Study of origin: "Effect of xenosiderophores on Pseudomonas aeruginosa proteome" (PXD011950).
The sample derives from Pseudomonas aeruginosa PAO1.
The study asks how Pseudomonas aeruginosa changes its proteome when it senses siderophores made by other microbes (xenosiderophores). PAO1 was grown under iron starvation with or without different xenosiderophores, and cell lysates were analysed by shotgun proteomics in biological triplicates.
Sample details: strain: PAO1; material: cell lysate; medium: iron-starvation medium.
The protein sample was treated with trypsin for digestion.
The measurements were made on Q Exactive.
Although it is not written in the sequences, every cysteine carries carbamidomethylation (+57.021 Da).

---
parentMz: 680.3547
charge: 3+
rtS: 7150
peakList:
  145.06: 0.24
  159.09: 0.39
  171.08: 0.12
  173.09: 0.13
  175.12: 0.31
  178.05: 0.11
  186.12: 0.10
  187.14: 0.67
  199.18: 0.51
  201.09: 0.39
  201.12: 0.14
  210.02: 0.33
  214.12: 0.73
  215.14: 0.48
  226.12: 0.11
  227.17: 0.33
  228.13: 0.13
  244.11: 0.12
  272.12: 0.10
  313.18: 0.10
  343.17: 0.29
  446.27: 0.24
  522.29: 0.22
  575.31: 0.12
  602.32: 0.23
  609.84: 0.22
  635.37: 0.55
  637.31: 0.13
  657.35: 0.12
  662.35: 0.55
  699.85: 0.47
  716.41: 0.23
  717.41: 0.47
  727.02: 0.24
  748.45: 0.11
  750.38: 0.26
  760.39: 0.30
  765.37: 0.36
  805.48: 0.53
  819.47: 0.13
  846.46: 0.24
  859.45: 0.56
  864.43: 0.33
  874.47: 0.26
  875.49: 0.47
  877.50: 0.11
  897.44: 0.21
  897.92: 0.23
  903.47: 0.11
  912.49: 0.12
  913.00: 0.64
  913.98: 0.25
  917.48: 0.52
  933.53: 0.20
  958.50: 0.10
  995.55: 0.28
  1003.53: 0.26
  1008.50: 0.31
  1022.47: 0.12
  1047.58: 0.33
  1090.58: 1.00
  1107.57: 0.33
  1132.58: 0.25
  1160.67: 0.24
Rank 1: SGADDYLVKPFALSELSAR (99%)
Modifications: none
Chemical formula: C91H143N23O30
Theoretical neutral mass: 2038.0371 Da
Precursor error: +2.5 ppm
Matched intensity: 18%
Cleavages seen: 10 of 18
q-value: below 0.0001
Source protein: Probable two-component response regulator (PA4381, Q9HW21)
Protein's organism: Pseudomonas aeruginosa
Observed mass: 2038.042 Da
Stretches of unproven order: S1-G2, D4-V8, P10-F11, A12-L13, L16-S17
Peak labels: y1 175.12, y4 446.27, y5 575.31, y6 662.35, y8 846.46, y10 1090.58, y11^2 609.84, y16^2 912.49, b2 145.06, b17^2 897.44, y16-H2O^2 903.47